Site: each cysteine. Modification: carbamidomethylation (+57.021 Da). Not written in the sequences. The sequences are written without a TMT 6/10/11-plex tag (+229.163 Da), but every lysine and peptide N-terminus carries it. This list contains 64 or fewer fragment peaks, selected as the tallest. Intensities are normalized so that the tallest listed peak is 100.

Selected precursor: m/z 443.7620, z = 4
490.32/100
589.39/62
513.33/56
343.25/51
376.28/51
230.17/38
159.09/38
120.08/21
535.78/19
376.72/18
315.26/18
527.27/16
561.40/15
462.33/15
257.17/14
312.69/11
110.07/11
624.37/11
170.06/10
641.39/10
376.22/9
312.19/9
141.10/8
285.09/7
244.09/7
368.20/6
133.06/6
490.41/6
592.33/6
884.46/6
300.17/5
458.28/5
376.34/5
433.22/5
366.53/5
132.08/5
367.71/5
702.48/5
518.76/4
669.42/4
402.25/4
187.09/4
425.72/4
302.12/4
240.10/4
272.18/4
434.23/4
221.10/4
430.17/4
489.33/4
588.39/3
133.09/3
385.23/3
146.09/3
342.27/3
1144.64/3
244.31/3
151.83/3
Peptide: LFVLWDQQHK
Probability correct: 0.99
Mass error: +0.1 ppm
Matched intensity: 80%
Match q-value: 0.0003
Protein: Plasma protease C1 inhibitor (SERPING1, P05155)
Residues: 478-487
Neutral mass: 1771.019 Da
Peptide ends: one end was not made by the enzyme
Fragment assignments: imm. H (110.07), imm. F (120.08), imm. W (159.09), cleaved tag (230.17), int. DQ (244.09), y2²⁺ (257.17), int. LW-CO (272.18), int. LW (300.17), int. WD (302.12), y3-NH3²⁺ (312.69), a1 (315.26), b1 (343.25), y1 (376.28), y4-NH3²⁺ (376.72), y4²⁺ (385.23), y5-NH3²⁺ (434.23), a2 (462.33), b2 (490.32), y2 (513.33), y6-NH3²⁺ (527.27), y6²⁺ (535.78), a3 (561.40), b3 (589.39), y7²⁺ (592.33), y3-NH3 (624.37), y3 (641.39), b4 (702.48)

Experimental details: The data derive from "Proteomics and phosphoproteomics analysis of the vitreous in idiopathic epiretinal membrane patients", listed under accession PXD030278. The biological source of the sample is Homo sapiens. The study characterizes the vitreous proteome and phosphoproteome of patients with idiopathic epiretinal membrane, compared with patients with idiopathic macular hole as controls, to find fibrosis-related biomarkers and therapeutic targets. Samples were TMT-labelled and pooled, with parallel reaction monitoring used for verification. Sample conditions: material: vitreous humor. Digestion of the proteins employed trypsin. The mass spectrometer used was Orbitrap Exploris 480, with HCD as the fragmentation method.